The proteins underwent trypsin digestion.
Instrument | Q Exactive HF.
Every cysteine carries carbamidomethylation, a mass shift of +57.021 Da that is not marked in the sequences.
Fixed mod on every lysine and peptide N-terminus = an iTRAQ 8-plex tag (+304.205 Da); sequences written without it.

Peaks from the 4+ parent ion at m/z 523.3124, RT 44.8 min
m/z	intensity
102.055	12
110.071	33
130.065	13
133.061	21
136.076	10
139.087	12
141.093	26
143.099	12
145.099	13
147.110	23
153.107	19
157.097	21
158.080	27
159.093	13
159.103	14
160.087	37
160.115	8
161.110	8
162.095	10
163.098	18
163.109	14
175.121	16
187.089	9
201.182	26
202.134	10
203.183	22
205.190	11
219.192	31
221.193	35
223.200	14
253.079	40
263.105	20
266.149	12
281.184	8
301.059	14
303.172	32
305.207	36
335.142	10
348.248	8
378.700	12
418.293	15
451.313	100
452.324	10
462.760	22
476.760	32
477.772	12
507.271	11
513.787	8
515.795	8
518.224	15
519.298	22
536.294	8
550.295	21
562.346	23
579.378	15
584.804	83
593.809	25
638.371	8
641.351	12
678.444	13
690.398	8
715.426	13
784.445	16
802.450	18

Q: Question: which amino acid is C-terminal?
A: That is lysine (K).

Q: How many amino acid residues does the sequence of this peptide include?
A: 14 residues long.

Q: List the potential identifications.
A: GAHEGPVFSILVQK
P(correct): 99%

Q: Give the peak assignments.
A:
451.313 y1
584.804 b9-H2O++
110.071 imm(H)
476.760 b7++
593.809 b9++
562.346 y2-NH3
550.295 b8++
579.378 y2
678.444 y3
378.700 b5++
641.351 b10-H2O++
102.055 imm(E)

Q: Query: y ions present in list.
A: y1, y2 and y3.

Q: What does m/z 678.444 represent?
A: Assignment for m/z 678.444: y3, i.e. the last 3 residues (VQK), charge 1+.

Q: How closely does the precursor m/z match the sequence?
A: Theoretical m/z 523.3109; mass error +2.8 ppm.

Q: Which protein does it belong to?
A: Echinoderm microtubule-associated protein-like 1 (C7M84_007343, A0A3R7QC40), residues 526 to 539.